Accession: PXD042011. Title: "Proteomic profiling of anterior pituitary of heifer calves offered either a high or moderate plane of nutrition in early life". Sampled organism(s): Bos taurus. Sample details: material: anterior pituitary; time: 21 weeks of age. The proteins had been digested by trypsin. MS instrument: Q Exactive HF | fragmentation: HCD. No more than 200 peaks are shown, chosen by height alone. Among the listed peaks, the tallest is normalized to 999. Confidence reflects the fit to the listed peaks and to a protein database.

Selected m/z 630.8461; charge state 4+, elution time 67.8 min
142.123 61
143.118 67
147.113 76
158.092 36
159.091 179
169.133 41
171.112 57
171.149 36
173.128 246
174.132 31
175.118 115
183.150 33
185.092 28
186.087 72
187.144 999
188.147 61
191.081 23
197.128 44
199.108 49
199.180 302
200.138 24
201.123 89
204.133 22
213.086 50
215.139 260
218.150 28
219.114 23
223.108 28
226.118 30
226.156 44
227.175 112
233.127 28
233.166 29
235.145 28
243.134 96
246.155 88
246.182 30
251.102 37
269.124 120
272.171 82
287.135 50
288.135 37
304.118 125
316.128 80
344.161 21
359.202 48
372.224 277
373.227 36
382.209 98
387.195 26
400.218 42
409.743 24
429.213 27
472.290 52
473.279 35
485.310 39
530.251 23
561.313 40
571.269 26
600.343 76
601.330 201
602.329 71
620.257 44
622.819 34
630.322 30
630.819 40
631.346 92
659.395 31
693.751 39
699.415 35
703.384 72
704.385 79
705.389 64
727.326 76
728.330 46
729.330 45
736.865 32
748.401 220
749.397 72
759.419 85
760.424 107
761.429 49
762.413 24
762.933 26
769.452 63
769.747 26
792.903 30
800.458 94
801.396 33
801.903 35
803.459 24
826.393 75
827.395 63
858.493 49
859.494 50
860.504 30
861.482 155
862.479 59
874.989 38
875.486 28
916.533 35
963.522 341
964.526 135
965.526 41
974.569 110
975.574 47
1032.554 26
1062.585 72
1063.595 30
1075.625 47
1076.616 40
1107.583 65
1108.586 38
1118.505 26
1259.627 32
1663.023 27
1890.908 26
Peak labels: 175.12 y(1), 272.17 y(2), 359.20 y(3), 472.29 y(4), 600.34 y(5), 699.42 y(6), 800.46 y(7), 963.52 y(8), 1062.59 y(9), 762.41 y(13)(2+), 874.99 y(15)(2+), 1032.55 y(17)(2+), 215.14 b(2), 158.09 y(1)-NH3, 197.13 b(2)-H2O, 187.14 a(2), 429.21 LEW internal, 561.31 PINHV internal, 159.09 imm. W, 188.15 a(2) isotope, 875.49 y(15)(2+) isotope, 964.53 y(8) isotope, 965.53 y(8) 2nd isotope, 1063.60 y(9) isotope
First choice: TILEWEPKPINHVYTVQISPR, 0.99
Mods: none
Elemental formula: C117H182N30O32
Protein: Tissue factor (F3, P30931)
Protein's organism: Bos taurus